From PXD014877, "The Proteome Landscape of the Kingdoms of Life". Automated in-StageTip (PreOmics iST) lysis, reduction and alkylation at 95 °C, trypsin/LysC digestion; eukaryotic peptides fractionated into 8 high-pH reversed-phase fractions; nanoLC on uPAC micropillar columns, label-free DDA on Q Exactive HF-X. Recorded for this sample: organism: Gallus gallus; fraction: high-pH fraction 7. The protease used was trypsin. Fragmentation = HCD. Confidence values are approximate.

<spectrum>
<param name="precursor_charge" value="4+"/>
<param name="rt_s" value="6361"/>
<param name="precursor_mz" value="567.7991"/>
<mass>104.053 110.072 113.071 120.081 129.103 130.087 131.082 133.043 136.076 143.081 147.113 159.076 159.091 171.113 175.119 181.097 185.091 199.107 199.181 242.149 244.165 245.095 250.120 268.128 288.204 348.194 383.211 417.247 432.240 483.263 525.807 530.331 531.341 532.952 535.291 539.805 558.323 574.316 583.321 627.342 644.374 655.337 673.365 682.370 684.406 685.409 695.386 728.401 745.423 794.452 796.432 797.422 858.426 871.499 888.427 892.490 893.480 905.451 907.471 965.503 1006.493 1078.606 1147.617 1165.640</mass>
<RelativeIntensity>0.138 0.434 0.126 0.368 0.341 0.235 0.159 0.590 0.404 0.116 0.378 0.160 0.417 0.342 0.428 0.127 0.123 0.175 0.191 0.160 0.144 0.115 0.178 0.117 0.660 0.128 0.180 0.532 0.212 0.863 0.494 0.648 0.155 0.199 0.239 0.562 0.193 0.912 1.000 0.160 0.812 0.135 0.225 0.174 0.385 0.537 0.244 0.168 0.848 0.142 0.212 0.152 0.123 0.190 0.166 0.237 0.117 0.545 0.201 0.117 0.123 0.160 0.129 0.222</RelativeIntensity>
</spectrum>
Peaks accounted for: y1 (175.119), y2 (288.204), y3 (417.247), y4 (530.331), y5 (644.374), y6 (745.423), y7 (905.451), y8 (1006.493), b2 (159.076), b5 (558.323), b6 (695.386), b6²⁺ (348.194), b7 (794.452), b9²⁺ (483.263), b10 (1078.606), b10²⁺ (539.805), b11 (1165.640), b11²⁺ (583.321), b13²⁺ (682.370), y5-NH3 (627.342), y6-NH3 (728.401), y7-NH3 (888.427), b11-H2O (1147.617), b11-H2O²⁺ (574.316), b13-H2O²⁺ (673.365), a2 (131.082), int PT-CO (171.113), int PT-H2O (181.097), int SP (185.091), int PT (199.107), imm H (110.072), imm C(cam) (133.043)
Top hit: ASTK[Carbamidomethyl]LHVGNISPTC[Carbamidomethyl]TNLELR
Chance of being right: 65%
Alternatives: ASTKLH[Carbamidomethyl]VGNISPTC[Carbamidomethyl]TNLELR - 10%
Same sequence; the site is what is uncertain.